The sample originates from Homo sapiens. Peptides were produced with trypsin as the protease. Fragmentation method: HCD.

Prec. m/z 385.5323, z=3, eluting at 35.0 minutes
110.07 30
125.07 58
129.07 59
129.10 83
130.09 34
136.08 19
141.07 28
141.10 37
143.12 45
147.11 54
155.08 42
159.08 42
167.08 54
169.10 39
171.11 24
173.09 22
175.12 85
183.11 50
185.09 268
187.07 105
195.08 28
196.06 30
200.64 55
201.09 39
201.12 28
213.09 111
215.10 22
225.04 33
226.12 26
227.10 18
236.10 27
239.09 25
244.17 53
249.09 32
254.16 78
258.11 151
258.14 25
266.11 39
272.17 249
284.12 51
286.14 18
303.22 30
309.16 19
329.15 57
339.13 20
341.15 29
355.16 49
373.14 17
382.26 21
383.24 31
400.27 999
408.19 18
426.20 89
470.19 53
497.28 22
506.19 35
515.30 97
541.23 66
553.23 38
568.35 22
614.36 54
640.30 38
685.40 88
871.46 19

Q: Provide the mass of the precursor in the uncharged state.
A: 1153.575 Da, the result of (m/z minus 1.00728) times 3.

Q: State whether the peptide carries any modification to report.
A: No, none.

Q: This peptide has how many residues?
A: Number of residues: 11.

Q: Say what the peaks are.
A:
400.27 → y(3)
185.09 → a(2)
258.11 → int. AGE
213.09 → b(2)
187.07 → int. GE
515.30 → y(4)
426.20 → int. PAGEA
685.40 → y(6)
129.10 → y(1)-H2O
254.16 → int. PR
541.23 → b(6)
129.07 → int. AG
329.15 → int. AGEA
200.64 → y(3)^2+
614.36 → y(5)
147.11 → y(1)
470.19 → b(5)
284.12 → b(3)
355.16 → int. PAGE
143.12 → int. AV-CO
159.08 → int. GE-CO
169.10 → int. PA
266.11 → b(3)-H2O
201.09 → int. EA
640.30 → b(7)
141.10 → int. PA-CO
130.09 → y(1)-NH3
383.24 → y(3)-NH3
303.22 → y(2)
341.15 → b(4)
195.08 → b(2)-H2O
226.12 → int. PAG
171.11 → int. AV
173.09 → int. EA-CO
215.10 → int. VD
497.28 → y(4)-H2O
382.26 → y(3)-H2O
871.46 → y(8)
286.14 → int. AVD

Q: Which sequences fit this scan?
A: DPAGEAVDPRK (near certain)

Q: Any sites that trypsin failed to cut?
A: 1, located after R10.